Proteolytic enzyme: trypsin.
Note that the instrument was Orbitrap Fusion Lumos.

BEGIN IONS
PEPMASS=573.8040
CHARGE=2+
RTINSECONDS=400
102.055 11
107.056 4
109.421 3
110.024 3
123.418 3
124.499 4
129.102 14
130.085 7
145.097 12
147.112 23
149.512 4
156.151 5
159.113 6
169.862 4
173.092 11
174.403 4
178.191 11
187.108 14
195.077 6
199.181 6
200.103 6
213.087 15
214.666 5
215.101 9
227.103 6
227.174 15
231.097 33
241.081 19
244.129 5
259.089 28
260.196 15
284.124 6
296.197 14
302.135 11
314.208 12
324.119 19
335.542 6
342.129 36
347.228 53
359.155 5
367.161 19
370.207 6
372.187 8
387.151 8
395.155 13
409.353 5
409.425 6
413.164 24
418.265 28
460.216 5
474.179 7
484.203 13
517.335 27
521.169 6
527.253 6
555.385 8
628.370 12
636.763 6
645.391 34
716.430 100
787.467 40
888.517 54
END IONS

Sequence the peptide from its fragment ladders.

The precursor ion at m/z 573.8040 carries charge 2+, so its neutral mass is 1145.593 Da.

In the y series, reading runs from the C-terminus and begins at water plus a proton (19.018):
y1 147.112: +128.094 = K
y2 260.196: +113.084 = L/I
y3 347.228: +87.032 = S
y4 418.265: +71.037 = A
y5 517.335: +99.070 = V
y6 645.391: +128.056 = Q
y7 716.430: +71.039 = A
y8 787.467: +71.037 = A
y9 888.517: +101.050 = T
Gap from the last y ion to MH+: 258.08 = a gap consistent with E + E

So far the sequence reads [gap 258.08]TAAQVASLK, with masses in place of the unread parts. Mass does not tell L from I, so L stands for either.

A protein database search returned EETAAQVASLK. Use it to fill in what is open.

- EE: calculated 258.085, observed 258.08
The peptide's calculated mass is 1145.593 Da.

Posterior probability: 0.99
Annotation:
- 102.055: a1+
- 129.102: y1-H2O+
- 130.085: y1-NH3+
- 145.097: internal TA-CO
- 147.112: y1+
- 173.092: internal TA
- 200.103: internal AQ
- 231.097: a2+
- 241.081: b2-H2O+
- 244.129: internal TAA
- 259.089: b2+
- 260.196: y2+
- 284.124: internal ETA-H2O
- 302.135: internal ETA
- 342.129: b3-H2O+
- 347.228: y3+
- 370.207: internal AAQV
- 372.187: internal TAAQ
- 413.164: b4-H2O+
- 418.265: y4+
- 484.203: b5-H2O+
- 517.335: y5+
- 628.370: y6-NH3+
- 645.391: y6+
- 716.430: y7+
- 787.467: y8+
- 888.517: y9+